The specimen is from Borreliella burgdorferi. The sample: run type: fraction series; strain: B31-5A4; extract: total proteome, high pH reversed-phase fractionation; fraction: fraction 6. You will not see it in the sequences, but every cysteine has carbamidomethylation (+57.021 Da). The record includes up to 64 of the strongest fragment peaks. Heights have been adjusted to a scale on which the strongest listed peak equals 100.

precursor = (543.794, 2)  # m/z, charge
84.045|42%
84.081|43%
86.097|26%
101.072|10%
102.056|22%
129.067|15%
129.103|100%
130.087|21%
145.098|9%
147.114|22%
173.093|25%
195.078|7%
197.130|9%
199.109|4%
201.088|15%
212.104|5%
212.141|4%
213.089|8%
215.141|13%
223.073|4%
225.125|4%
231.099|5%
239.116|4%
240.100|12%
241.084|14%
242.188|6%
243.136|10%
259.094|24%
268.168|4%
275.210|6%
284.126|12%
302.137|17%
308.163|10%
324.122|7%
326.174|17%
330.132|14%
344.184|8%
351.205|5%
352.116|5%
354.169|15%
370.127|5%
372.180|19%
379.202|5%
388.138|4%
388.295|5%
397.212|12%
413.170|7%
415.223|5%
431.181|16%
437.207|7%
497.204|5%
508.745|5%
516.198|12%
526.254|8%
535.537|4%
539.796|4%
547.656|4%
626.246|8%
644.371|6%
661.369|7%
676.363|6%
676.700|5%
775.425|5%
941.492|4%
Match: unknown